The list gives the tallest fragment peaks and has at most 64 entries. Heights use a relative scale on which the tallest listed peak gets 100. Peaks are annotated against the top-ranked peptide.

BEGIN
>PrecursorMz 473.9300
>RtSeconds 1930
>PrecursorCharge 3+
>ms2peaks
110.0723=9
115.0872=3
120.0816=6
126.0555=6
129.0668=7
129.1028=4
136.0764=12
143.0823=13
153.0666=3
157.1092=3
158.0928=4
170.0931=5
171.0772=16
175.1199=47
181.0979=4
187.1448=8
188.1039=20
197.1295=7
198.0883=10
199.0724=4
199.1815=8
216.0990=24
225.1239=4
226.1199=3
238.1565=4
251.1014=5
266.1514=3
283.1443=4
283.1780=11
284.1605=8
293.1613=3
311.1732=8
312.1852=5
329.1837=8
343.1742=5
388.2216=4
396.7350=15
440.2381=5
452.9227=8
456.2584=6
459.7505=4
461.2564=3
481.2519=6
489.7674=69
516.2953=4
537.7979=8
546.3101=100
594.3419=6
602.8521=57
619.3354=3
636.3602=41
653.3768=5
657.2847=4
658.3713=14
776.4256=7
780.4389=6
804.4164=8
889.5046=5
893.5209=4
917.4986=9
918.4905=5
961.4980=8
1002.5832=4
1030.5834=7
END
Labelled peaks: 175.1199 [y1], 440.2381 [y3], 636.3602 [y5], 396.7350 [y6(2+)], 461.2564 [y7(2+)], 489.7674 [y8(2+)], 546.3101 [y9(2+)], 602.8521 [y10(2+)], 653.3768 [y11(2+)], 216.0990 [b2], 329.1837 [b3], 157.1092 [y1-18], 158.0928 [y1-17], 619.3354 [y5-17], 388.2216 [y6-17(2+)], 961.4980 [y8-17], 481.2519 [y8-17(2+)], 537.7979 [y9-17(2+)], 594.3419 [y10-17(2+)], 198.0883 [b2-18], 199.0724 [b2-17], 311.1732 [b3-18], 188.1039 [a2], 197.1295 [int. PV], 343.1742 [int. GER], 456.2584 [int. LGER], 110.0723 [imm. H]
Rank 1: NTLLGERPVQHR (very likely)
Formula: C60H102N22O18
Calculated mass: 1418.7742 Da
Precursor error: -4.3 ppm
Bonds covered: 9 of 11
Protein: Macrophage-capping protein (CAPG, P40121)
Order not shown by the fragments: P8-V9, Q10-H11

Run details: Organism(s): Homo sapiens. Acquired with HCD fragmentation.